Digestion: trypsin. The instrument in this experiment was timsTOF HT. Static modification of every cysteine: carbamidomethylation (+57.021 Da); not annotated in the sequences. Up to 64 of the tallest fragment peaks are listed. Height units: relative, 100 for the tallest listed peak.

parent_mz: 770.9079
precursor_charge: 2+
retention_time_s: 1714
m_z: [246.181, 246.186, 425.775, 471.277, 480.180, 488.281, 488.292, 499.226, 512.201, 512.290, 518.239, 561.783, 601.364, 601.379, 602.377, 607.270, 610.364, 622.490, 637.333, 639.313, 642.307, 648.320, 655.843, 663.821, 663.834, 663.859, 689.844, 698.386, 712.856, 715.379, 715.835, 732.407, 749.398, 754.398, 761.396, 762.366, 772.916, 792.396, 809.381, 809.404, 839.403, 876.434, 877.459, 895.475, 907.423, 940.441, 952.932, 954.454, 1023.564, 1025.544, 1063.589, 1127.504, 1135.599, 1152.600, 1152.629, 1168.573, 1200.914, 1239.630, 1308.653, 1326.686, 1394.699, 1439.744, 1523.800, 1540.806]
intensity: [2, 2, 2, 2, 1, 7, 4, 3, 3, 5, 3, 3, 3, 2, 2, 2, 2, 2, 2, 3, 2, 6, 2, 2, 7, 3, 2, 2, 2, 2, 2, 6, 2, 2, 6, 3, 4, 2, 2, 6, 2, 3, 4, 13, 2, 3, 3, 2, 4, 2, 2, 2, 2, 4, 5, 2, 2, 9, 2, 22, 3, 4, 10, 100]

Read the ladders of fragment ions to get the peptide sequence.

The precursor's neutral mass is 1539.801 Da, given m/z 770.9079 and charge 2+.

y series | from C-terminus | start H2O + H+ (19.018):
y2 246.181: +227.163 = a gap that fits K + V (order open)
y4 488.281: +242.100 = a gap that fits N + Q (order open)
y5 601.364: +113.083 = L/I
y6 732.407: +131.043 = M
y7 895.475: +163.068 = Y
y8 1023.564: +128.089 = K
y9 1152.600: +129.036 = E
y10 1239.630: +87.030 = S
y12 1439.744: +200.114 = a gap that fits L/I + S, or T + V (order open)
Subtracting the last y ion from MH+: 101.06 = T

Series: b; read from: N-terminus; start: a proton (1.007):
b 518.239: +517.232 = a gap that this step does not resolve
b 809.404: +291.165 = a gap that fits K + Y (order open)
b 940.441: +131.037 = M
b 1394.699: +454.258 = a gap that this step does not resolve
MH+ less water exceeds the last b ion by 128.10, corresponding to K

b 1394.699 plus y 246.181 differs from the neutral mass plus two protons by 99.06 = V

Putting the steps together: T[gap 200.114]SEKYML[gap 242.100]VK. This is not a full sequence. Mass does not tell L from I, so L stands for either.

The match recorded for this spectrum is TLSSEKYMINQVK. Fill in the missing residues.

200.114 = LS (calculated 200.116)
242.100 = NQ (calculated 242.102)
Whole peptide: calculated 1539.797 Da, measured 1539.801.

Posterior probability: 0.99
Assignments:
y2: 246.181
y4: 488.281
y8^2: 512.290
b5: 518.239
y5: 601.364
b11-H2O^2: 639.313
b11^2: 648.320
y11^2: 663.834
y6-NH3: 715.379
y6: 732.407
b7: 809.404
y7: 895.475
b8: 940.441
y8: 1023.564
y9-NH3: 1135.599
y9: 1152.600
y10: 1239.630
y11-H2O: 1308.653
y11: 1326.686
b12: 1394.699
y12: 1439.744
precursor: 1540.806